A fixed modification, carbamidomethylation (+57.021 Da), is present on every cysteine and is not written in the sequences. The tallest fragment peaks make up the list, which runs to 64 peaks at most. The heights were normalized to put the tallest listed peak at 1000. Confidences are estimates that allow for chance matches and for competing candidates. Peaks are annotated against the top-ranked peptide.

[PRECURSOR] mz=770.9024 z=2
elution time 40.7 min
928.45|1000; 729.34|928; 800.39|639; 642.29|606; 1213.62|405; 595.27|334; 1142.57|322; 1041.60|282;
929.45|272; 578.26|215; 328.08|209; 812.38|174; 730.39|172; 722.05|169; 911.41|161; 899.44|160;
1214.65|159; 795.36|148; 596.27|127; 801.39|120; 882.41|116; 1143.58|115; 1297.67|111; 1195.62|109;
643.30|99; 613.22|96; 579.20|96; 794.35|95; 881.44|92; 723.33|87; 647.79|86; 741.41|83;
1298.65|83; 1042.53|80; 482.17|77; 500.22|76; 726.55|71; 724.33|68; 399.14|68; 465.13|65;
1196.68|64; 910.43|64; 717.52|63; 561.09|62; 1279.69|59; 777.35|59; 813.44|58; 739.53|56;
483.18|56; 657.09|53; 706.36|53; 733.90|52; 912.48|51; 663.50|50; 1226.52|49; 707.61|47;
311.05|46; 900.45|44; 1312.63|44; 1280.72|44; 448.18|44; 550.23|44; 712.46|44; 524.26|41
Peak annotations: 642.29: y6 | 729.34: y7 +S | 800.39: y8 +A | 928.45: y9 +Q | 1041.60: y10 +I | 1142.57: y11 +T | 1213.62: y12 +A | 1312.63: y13 +V | 657.09: y13 2+ | 328.08: b3 +NNV | 399.14: b4 +A | 500.22: b5 +T | 613.22: b6 +I | 741.41: b7 +Q | 812.38: b8 +A | 899.44: b9 +S | 1226.52: b12 +PET | 1297.67: b13 +A | 910.43: y9-H2O | 911.41: y9-NH3 | 1195.62: y12-H2O | 647.79: y13-H2O 2+ | 311.05: b3-NH3 | 482.17: b5-H2O | 595.27: b6-H2O | 723.33: b7-H2O | 794.35: b8-H2O | 795.36: b8-NH3 | 881.44: b9-H2O | 882.41: b9-NH3 | 1279.69: b13-H2O | 643.30: y6 M+1 | 730.39: y7 M+1 | 801.39: y8 M+1 | 813.44: b8 M+1 | 900.45: b9 M+1 | 912.48: y9-NH3 M+1 | 929.45: y9 M+1 | 1042.53: y10 M+1 | 1143.58: y11 M+1 | 1214.65: y12 M+1 | 1298.65: b13 M+1
Candidates, best first:
#1 NNVATIQASPETAPK (prob. 0.99)
PTMs: none
Elemental formula: C65H109N19O24
Error: +0.6 ppm
Matched intensity: 83%
Neutral mass: 1539.790 Da
Order not fixed by the main ion series: P10-T12, P14-K15

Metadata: Species listed for the study: Mesomycoplasma hyopneumoniae 232 and Mycoplasma feriruminatoris. Conditions of this sample: strain: 232; material: cells; medium: Hayflick medium without glucose with 0.5% sodium pyruvate; time: 48 h growth. Proteolysis was carried out with trypsin. Fragmentation was carried out by CID, with LTQ Orbitrap Velos as the instrument. Expect fragment mass errors of up to 0.5 m/z.